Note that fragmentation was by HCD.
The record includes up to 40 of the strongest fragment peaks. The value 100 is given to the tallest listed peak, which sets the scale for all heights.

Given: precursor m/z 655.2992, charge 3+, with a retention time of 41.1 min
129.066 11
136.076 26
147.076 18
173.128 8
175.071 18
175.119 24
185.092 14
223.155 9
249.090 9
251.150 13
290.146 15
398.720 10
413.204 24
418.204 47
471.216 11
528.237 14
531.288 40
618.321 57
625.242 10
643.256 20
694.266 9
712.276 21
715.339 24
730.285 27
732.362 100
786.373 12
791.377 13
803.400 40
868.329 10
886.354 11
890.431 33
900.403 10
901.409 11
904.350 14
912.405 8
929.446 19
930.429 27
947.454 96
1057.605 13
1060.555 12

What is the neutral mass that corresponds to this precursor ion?
1962.876 Da. Working: subtract the proton mass 1.00728 from the m/z, then multiply by 3.

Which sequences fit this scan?
SSPSLDDDSLGSANSLQDR
Estimated probability: 99%

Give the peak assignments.
m/z 175.119: y1
m/z 290.146: y2
m/z 418.204: y3
m/z 531.288: y4
m/z 618.321: y5
m/z 732.362: y6
m/z 803.400: y7
m/z 890.431: y8
m/z 947.454: y9
m/z 175.071: b2
m/z 904.350: b9
m/z 715.339: y6-NH3
m/z 786.373: y7-NH3
m/z 929.446: y9-H2O
m/z 930.429: y9-NH3
m/z 147.076: a2
m/z 185.092: int. SP
m/z 413.204: int. PSLD
m/z 643.256: int. PSLDDD

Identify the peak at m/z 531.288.
For m/z 531.288, the assignment is y4: the last 4 residues (LQDR), charge 1+.

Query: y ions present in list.
y1, y2, y3, y4, y5, y6, y7, y8 and y9.

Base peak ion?
The annotation at m/z 732.362 is y6, which stands for the last 6 residues (NSLQDR), charge 1+.

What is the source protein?
pre-mRNA splicing regulator USH1G (USH1G, Q495M9), residues 348 to 366.